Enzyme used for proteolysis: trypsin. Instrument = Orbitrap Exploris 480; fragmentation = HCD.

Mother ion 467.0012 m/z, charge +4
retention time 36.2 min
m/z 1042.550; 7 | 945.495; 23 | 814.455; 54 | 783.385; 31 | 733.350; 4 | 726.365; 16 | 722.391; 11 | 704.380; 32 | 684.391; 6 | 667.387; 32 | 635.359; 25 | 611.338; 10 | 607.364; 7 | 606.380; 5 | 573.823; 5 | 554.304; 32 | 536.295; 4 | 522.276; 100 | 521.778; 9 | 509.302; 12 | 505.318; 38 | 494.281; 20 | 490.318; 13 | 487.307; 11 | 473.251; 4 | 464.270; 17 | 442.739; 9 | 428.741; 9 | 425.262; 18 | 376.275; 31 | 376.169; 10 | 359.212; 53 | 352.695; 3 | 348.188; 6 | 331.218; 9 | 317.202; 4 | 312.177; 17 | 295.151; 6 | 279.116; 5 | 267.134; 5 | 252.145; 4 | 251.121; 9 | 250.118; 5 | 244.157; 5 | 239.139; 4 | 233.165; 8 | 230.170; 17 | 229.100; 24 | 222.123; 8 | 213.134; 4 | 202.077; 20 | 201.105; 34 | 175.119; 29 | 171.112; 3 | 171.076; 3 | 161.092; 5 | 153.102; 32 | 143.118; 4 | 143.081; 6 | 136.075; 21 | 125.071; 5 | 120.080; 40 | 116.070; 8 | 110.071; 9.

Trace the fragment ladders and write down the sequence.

The precursor sits at m/z 467.0012 with charge 4+, so the neutral mass is 1863.976 Da.

y series, C-terminal residue first, counted from water plus a proton (19.018):
y1 175.119: +156.101 = R
y2 312.177: +137.058 = H
y3 425.262: +113.085 = L/I
y4 554.304: +129.042 = E
y5 667.387: +113.083 = L/I
y6 814.455: +147.068 = F
y7 945.495: +131.040 = M
y8 1042.550: +97.055 = P
From the final y ion to the full peptide (MH+): 822.43 = an unresolved gap

b series, read from the N-terminus, starting from a proton (1.007):
b1 359.212: +358.205 = E with the terminal +229.16
b2 522.276: +163.064 = Y
b3 635.359: +113.083 = L/I
b4 722.391: +87.032 = S

Across the two ladders, b 722.391 to the complement of y 1042.550: 101.05 = T

The sequence assigned to this spectrum is [TMT6plex]-EYISTPMFIEIHR, and its computed mass is 1863.976 Da. These steps cannot tell L from I.

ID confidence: 0.99
Explained peaks:
* 110.071 = imm. H
* 120.080 = imm. F
* 136.075 = imm. Y
* 175.119 = y1
* 201.105 = internal PM-CO
* 213.134 = y3^2+
* 229.100 = internal PM
* 230.170 = cleaved tag
* 251.121 = internal MF-CO
* 279.116 = internal MF
* 295.151 = y2-NH3
* 312.177 = y2
* 331.218 = a1
* 348.188 = y8^3+
* 359.212 = b1
* 376.169 = internal PMF
* 425.262 = y3
* 473.251 = y7^2+
* 494.281 = a2
* 521.778 = y8^2+
* 522.276 = b2
* 536.295 = y4-H2O
* 554.304 = y4
* 607.364 = a3
* 635.359 = b3
* 667.387 = y5
* 704.380 = b4-H2O
* 722.391 = b4
* 814.455 = y6
* 945.495 = y7
* 1042.550 = y8